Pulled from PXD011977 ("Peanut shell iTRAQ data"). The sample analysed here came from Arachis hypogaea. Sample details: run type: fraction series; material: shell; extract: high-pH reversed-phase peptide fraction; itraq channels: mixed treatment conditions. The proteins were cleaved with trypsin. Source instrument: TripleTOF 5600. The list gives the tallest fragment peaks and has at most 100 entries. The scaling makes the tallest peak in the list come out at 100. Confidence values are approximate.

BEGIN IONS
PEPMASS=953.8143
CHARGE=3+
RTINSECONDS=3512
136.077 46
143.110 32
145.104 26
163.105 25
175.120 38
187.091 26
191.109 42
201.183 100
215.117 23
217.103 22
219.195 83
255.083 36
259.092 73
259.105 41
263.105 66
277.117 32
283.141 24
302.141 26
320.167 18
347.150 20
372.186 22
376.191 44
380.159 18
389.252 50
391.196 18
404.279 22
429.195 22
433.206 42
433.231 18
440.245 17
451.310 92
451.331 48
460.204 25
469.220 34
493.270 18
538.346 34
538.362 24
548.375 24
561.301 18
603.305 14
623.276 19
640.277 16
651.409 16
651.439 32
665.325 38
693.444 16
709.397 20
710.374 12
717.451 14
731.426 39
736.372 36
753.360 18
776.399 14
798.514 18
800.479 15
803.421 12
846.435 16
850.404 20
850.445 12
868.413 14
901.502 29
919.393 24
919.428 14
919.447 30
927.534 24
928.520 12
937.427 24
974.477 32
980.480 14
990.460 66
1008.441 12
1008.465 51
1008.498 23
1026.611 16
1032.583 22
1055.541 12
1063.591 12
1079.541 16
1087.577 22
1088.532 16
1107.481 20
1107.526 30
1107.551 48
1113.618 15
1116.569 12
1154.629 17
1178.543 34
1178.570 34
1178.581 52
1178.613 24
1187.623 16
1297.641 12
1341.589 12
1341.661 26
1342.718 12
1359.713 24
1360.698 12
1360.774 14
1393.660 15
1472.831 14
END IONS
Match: (+304.21)-GMGDANSAVAYFEESVEFLSK(+304.21)
Reliability: 99%
Also possible: none found
Chemical formula: C113[13C]14H195N29[15N]2O41S | Precursor error: -1.6 ppm | Order not shown by the fragments: G1-M2, G3-D4, F12-S15
Ions assigned: 451.31 y1; 538.35 y2; 651.44 y3; 798.51 y4; 927.53 y5; 1026.61 y6; 493.27 b2; 665.33 b4; 736.37 b5; 850.40 b6; 937.43 b7; 1008.47 b8; 1107.55 b9; 1178.58 b10; 1341.66 b11; 919.43 b7-H2O; 990.46 b8-H2O; 980.48 a8; 1079.54 a9; 372.19 internal-NSAV; 136.08 Imm-Y